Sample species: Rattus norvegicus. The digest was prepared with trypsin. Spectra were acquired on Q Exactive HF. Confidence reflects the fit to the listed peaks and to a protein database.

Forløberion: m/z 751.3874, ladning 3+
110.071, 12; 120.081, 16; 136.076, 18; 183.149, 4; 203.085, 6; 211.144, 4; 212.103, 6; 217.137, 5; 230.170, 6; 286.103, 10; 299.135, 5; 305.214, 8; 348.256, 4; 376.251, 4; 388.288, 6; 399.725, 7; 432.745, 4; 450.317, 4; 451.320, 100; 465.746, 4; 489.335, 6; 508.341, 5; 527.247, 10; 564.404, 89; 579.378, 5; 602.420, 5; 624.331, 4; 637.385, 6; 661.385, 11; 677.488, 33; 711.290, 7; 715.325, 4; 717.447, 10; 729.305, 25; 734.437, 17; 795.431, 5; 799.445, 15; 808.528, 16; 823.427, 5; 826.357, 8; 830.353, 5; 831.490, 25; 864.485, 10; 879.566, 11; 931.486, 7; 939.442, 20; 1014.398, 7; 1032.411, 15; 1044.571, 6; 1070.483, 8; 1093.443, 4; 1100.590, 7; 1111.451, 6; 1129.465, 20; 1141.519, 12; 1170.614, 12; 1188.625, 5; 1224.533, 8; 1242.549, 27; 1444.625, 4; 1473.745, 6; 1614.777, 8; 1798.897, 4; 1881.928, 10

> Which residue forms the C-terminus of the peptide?
Lysine, K.

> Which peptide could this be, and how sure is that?
DSTPNSLDSDPLMAMLLK[TMTpro] (near certain)

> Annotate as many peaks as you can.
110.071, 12 ?; 120.081, 16 ?; 136.076, 18 ?; 183.149, 4 int(PL-CO); 203.085, 6 int(MA); 211.144, 4 int(PL); 212.103, 6 int(PN); 217.137, 5 ?; 230.170, 6 ?; 286.103, 10 b3-H2O+; 299.135, 5 int(PNS); 305.214, 8 tag ion; 348.256, 4 ?; 376.251, 4 ?; 388.288, 6 ?; 399.725, 7 ?; 432.745, 4 ?; 450.317, 4 ?; 451.320, 100 y1+; 465.746, 4 ?; 489.335, 6 ?; 508.341, 5 ?; 527.247, 10 int(PNSLD); 564.404, 89 y2+; 579.378, 5 ?; 602.420, 5 ?; 624.331, 4 ?; 637.385, 6 ?; 661.385, 11 ?; 677.488, 33 y3+; 711.290, 7 ?; 715.325, 4 b7+; 717.447, 10 ?; 729.305, 25 ?; 734.437, 17 ?; 795.431, 5 ?; 799.445, 15 ?; 808.528, 16 y4+; 823.427, 5 ?; 826.357, 8 ?; 830.353, 5 b8+; 831.490, 25 ?; 864.485, 10 ?; 879.566, 11 y5+; 931.486, 7 ?; 939.442, 20 ?; 1014.398, 7 b10-H2O+; 1032.411, 15 b10+; 1044.571, 6 ?; 1070.483, 8 ?; 1093.443, 4 ?; 1100.590, 7 ?; 1111.451, 6 b11-H2O+; 1129.465, 20 b11+; 1141.519, 12 ?; 1170.614, 12 ?; 1188.625, 5 ?; 1224.533, 8 b12-H2O+; 1242.549, 27 b12+; 1444.625, 4 b14+; 1473.745, 6 ?; 1614.777, 8 ?; 1798.897, 4 ?; 1881.928, 10 ?

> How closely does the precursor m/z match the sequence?
Using the theoretical m/z of 751.3873, one obtains an error of +0.1 ppm.

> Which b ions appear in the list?
b7, b8, b10, b11, b12 and b14.

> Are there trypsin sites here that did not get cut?
No.